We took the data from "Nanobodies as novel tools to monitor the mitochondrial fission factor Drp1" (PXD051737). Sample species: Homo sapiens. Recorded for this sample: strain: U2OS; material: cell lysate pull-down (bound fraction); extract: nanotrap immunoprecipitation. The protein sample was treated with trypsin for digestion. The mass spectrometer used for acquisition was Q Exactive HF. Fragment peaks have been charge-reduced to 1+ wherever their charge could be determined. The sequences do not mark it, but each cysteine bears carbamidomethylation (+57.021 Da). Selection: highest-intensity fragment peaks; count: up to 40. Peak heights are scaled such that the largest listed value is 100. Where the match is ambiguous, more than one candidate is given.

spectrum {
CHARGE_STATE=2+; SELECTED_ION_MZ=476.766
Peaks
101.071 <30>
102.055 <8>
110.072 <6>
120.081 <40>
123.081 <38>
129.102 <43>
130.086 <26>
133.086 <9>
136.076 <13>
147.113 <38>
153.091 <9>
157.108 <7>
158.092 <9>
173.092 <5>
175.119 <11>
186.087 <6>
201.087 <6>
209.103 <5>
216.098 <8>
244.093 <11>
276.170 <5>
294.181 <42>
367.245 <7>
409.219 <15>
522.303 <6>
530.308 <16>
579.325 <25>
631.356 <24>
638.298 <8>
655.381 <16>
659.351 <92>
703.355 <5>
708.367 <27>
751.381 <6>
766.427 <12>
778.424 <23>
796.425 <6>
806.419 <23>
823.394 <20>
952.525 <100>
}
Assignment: RPIYEFK
Match confidence: 99%
Bond coverage: 5 of 6 | Precursor neutral mass: 951.517 Da | Stretches of unproven order: P2-I3
Ions assigned: {"102.055": "imm. E", "120.081": "imm. F", "129.102": "y(1)-H2O", "130.086": "y(1)-NH3", "136.076": "imm. Y", "147.113": "y(1)", "276.170": "y(2)-H2O", "294.181": "y(2)", "367.245": "b(3)", "530.308": "b(4)", "631.356": "a(5)", "659.351": "b(5)", "778.424": "a(6)", "796.425": "y(6)", "806.419": "b(6)", "952.525": "parent"}